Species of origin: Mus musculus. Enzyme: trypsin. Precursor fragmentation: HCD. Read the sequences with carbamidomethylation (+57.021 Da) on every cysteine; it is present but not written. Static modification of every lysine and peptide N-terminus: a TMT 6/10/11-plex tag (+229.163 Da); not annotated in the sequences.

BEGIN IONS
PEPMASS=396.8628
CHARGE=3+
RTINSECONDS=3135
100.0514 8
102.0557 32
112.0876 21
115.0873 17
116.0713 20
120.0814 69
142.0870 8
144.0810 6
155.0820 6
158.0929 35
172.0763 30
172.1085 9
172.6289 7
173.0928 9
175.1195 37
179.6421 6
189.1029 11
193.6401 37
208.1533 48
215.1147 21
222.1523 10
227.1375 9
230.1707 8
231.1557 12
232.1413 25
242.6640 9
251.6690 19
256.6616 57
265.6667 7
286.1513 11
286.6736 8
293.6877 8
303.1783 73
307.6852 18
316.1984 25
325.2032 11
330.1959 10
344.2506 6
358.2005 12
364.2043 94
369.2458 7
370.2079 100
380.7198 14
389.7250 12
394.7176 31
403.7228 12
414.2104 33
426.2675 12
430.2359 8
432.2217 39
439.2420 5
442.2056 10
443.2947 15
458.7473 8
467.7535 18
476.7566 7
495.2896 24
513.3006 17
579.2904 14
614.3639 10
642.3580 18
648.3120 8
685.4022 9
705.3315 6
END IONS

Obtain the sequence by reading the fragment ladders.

The 3+ precursor ion, m/z 396.8628, has neutral mass 1187.567 Da.

Series: y; read from: C-terminus; start: water plus a proton (19.018):
y1 175.1195: +156.1017 = R
y2 232.1413: +57.0218 = G
y3 303.1783: +71.0370 = A
y4 432.2217: +129.0434 = E
y5 579.2904: +147.0687 = F
From the end of the y ladder to the whole peptide (MH+): 609.28 = unidentified residues

Sequence with mass gaps: [gap 609.28]FEAGR.

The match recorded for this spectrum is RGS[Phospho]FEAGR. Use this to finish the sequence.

The gap of 609.28 is [TMT6plex]-RGS[Phospho], calculated 609.284.
Its calculated mass is 1187.565 Da, and the precursor gives 1187.567.

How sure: 99%
Peak labels:
* 102.06 = immonium E
* 112.09 = immonium R-NH3
* 120.08 = immonium F
* 158.09 = y1-NH3
* 175.12 = y1
* 193.64 = b1++
* 215.11 = y2-NH3
* 222.15 = b2++
* 230.17 = whole tag
* 232.14 = y2
* 256.66 = b3-H3PO4++
* 286.15 = y3-NH3
* 303.18 = y3
* 330.20 = b4-H3PO4++
* 364.20 = p-H3PO4+++
* 394.72 = b5-H3PO4++
* 414.21 = y4-H2O
* 426.27 = b2-NH3
* 430.24 = b6-H3PO4++
* 432.22 = y4
* 443.29 = b2
* 458.75 = b7-H3PO4++
* 579.29 = y5
* 648.31 = y6-H3PO4
* 705.33 = y7-H3PO4